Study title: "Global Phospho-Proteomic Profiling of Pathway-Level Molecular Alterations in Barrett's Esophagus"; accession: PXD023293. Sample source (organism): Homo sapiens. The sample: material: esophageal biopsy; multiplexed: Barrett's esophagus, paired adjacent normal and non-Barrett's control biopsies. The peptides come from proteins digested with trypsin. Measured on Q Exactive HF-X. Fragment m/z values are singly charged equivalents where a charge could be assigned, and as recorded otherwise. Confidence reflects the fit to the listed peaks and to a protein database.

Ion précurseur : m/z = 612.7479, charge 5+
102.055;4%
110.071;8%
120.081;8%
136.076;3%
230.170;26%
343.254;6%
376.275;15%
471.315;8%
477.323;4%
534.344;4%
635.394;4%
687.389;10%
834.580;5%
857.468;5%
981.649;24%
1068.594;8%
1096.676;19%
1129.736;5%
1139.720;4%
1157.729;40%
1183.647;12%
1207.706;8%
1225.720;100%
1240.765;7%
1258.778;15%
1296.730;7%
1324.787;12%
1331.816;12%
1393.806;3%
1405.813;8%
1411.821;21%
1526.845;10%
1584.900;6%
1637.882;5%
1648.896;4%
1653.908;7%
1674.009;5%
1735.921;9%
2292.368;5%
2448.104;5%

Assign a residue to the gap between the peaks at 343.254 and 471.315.
Taking the difference yields 128.061, in agreement with glutamine (Q), residue mass 128.059.

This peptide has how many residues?
The peptide is 18 residues long.

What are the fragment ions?
102.055: Imm-E, 120.081: Imm-F, 230.170: tag ion, 343.254: b1, 376.275: y1, 471.315: b2, 477.323: y2, 687.389: b4, 834.580: y3, 981.649: y4, 1096.676: y5, 1129.736: a6, 1139.720: b6-18, 1157.729: b6, 1207.706: y6-18, 1225.720: y6, 1240.765: b7-18, 1258.778: b7, 1324.787: y7, 1393.806: y8-18, 1405.813: b8, 1411.821: y8, 1526.845: y9, 1584.900: b10-64, 1637.882: y10-17, 1648.896: b10, 1735.921: b11

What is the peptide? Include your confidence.
(+229.16)-LQSELK(+229.16)TM(+15.99)QDSVEDFK(+229.16)TK(+229.16)
Assignment confidence: almost certain